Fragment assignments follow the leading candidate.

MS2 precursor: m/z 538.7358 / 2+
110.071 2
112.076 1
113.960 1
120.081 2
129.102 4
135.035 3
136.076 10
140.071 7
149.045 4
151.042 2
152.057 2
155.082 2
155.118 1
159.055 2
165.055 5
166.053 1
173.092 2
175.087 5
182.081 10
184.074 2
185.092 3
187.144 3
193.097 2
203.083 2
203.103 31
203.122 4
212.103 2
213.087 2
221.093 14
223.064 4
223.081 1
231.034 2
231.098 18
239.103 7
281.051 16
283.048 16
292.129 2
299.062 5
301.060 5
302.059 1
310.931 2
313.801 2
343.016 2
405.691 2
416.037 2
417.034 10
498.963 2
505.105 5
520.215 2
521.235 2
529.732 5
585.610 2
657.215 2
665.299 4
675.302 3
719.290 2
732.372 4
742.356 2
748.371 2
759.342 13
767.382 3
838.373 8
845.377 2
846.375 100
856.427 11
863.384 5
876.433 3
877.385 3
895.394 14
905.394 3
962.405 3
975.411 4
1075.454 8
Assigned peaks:
m/z 182.08: y1 +Y
m/z 239.10: y2 +G
m/z 759.34: y6
m/z 846.38: y7 +S
m/z 975.41: y8 +E
m/z 231.10: b2 +TE
m/z 675.30: b6
m/z 838.37: b7 +Y
m/z 895.39: b8 +G
m/z 221.09: y2-H2O
m/z 213.09: b2-H2O
m/z 877.39: b8-H2O
m/z 203.10: a2
m/z 529.73: p-H2O^2
m/z 136.08: imm(Y)
Proposed sequence: TESSRNYGY
Match confidence: high, 99%
Calculated mass: 1075.4571 Da | Bond coverage: 6 of 8 | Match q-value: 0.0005 | From protein: Histone-lysine N-methyltransferase SETDB1 (SETDB1, Q15047) | Position in protein: 1055-1063

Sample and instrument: The biological material was derived from Homo sapiens. Protease: none. The instrument was Orbitrap Ascend.